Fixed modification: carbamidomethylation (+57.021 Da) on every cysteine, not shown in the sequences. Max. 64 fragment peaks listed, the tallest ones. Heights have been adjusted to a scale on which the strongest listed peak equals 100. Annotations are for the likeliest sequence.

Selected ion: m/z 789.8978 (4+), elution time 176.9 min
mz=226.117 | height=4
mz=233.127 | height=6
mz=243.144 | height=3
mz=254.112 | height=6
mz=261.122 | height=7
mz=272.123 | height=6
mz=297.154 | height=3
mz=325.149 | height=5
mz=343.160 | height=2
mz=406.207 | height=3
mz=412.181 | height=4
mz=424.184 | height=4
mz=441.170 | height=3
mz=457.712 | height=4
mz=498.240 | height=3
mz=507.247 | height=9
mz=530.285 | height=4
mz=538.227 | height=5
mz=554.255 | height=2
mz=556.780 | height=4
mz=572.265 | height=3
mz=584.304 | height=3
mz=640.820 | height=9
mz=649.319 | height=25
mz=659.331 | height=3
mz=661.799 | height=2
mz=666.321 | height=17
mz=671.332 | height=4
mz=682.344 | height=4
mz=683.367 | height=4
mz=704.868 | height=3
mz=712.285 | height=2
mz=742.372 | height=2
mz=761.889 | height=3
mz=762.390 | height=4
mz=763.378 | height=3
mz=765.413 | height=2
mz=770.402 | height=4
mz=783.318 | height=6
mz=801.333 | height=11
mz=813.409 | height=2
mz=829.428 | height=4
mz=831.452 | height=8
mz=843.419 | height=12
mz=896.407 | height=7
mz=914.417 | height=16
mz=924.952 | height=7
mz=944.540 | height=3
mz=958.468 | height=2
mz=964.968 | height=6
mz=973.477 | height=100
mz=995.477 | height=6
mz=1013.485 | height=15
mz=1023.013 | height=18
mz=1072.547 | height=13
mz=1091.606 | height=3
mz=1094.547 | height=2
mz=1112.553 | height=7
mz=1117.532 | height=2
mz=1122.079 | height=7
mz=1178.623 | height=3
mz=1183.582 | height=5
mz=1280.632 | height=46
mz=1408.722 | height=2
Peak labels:
y4 530.29
y7 +GLE 829.43
y8 +E 958.47
y10 +PQ 1183.58
y11 +P 1280.63
y11++ 640.82
y12 +K 1408.72
y12++ 704.87
y13++ +N 761.89
y14++ +Y 843.42
y15++ +Y 924.95
y16++ +P 973.48
y16+++ 649.32
y17++ +V 1023.01
y17+++ 682.34
y18++ +V 1072.55
y19++ +V 1122.08
y20++ +L 1178.62
b3 +EAA 272.12
b4 +A 343.16
b10 801.33
b11 +L 914.42
b12 +V 1013.49
b13 +V 1112.55
y16-NH3++ 964.97
b3-H2O 254.11
b4-H2O 325.15
b5-H2O 412.18
b9-H2O 712.29
b10-H2O 783.32
b11-H2O 896.41
b12-H2O 995.48
b13-H2O 1094.55
int PQ 226.12
int PY-CO 233.13
int NK 243.14
int PY 261.12
int YNK 406.21
int PYY 424.18
int PYYN 538.23
int PYYNK 666.32
int PYYNKP 763.38
y13++ iso1 762.39
Proposed peptide: EAAASGADGALVVVPYYNKPPQEGLEAHFR 0.99
Elemental formula: C142H214N38O44
Precursor mass error: -1.7 ppm
Bonds covered: 16 of 29
Measured neutral mass: 3155.562 Da
Residues whose order the peaks leave open: E1-A3, S5-A10, P21-Q22, G24-E26, A27-R30

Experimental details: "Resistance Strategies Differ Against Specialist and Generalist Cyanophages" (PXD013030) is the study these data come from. Sample conditions: organism: Synechococcus; treatment: cyanophage infection. Enzyme: trypsin. MS instrument: Q Exactive | fragmentation: HCD.